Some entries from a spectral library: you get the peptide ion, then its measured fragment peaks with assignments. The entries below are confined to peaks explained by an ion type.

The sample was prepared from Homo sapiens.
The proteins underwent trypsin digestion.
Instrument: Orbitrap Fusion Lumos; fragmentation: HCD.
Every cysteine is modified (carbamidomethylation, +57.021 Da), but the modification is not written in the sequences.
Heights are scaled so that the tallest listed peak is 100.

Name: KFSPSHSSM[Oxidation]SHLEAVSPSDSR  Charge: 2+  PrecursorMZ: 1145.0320
```
175.119,5.7% = y1
262.152,44.6% = y2
561.265,14.6% = y5
648.298,25.9% = y6
818.398,5.9% = y8
947.444,7.4% = y9
963.936,11.9% = y18++
1007.450,12.2% = y19++
1060.525,5.4% = y10
1113.037,100.0% = prec-CH4SO++
1136.029,17.2% = prec-H2O++
1136.530,27.2% = prec-NH3++
1518.699,5.8% = y14
1577.776,5.4% = b15-CH4SO
```
Confidence in the match: 99%

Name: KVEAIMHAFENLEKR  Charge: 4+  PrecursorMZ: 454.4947
```
120.081,100.0% = imm(F)
175.120,59.8% = y1
211.145,19.9% = b2-NH3
273.176,20.2% = y4++
303.215,66.4% = y2
314.172,46.0% = int EAI
411.223,22.1% = b4-NH3
432.228,23.4% = b8-NH3++
432.259,77.8% = y3
440.739,18.3% = b8++
450.240,22.9% = prec-NH3++++
503.771,26.9% = y8++
541.338,28.6% = b5
545.343,31.6% = y4
572.301,83.4% = y9++
578.796,18.8% = b10++
637.823,35.3% = y10++
659.387,29.1% = y5
672.378,19.7% = b6
721.373,20.1% = y12-NH3++
729.881,34.7% = y12++
785.896,21.1% = y13-NH3++
788.431,35.2% = y6
935.498,45.9% = y7
1006.537,39.1% = y8
1143.592,17.2% = y9
```
Confidence in the match: 99%